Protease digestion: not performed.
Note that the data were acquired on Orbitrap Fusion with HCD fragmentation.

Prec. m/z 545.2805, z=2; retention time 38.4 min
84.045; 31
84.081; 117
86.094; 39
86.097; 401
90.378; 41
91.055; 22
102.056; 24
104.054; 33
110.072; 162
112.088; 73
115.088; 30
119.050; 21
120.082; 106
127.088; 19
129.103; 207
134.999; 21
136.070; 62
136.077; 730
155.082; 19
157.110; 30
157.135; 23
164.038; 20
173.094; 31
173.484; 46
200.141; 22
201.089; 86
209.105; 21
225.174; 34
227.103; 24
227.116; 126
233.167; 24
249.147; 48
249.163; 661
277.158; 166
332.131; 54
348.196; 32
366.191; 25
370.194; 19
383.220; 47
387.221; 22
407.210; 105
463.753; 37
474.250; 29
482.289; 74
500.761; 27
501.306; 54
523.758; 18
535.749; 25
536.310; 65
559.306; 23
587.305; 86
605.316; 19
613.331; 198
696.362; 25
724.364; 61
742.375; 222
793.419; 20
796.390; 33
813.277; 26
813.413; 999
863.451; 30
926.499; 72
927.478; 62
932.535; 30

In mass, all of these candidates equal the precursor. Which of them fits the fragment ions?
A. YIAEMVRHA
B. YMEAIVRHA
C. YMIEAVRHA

Best fit: A
How many b and y ions does each candidate match? 13 for A, 7 for B and 7 for C.

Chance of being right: 0.99
Peak labels: 84.045 imm E-H2O | 86.097 imm L/I | 102.056 imm E | 104.054 imm M | 110.072 imm H | 112.088 imm R-NH3 | 136.077 imm Y | 173.094 int AE-CO | 201.089 int AE | 209.105 y2-H2O | 227.116 y2 | 249.163 a2 | 277.158 b2 | 332.131 int AEM | 348.196 b3 | 366.191 y3-NH3 | 383.220 y3 | 387.221 int MVR | 407.210 y7^2 | 463.753 y8^2 | 482.289 y4 | 500.761 b8^2 | 613.331 y5 | 724.364 y6-H2O | 742.375 y6 | 796.390 y7-NH3 | 813.413 y7 | 863.451 b7 | 926.499 y8